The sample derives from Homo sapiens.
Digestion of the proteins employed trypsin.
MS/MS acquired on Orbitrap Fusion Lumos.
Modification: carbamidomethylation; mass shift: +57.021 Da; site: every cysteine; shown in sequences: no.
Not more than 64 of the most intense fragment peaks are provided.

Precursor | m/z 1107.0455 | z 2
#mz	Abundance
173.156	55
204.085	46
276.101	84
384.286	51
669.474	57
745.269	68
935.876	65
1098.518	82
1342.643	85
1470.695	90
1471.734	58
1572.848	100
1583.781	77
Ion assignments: 1342.643 (y11+); 1470.695 (y12+); 1583.781 (y13+); 276.101 (b2+); 1098.518 (precursor-NH3++)
Peptide: QM(+15.99)SPGIIQQLLSCSCHLPK, probability 60%
Precursor neutral mass: 2212.076 Da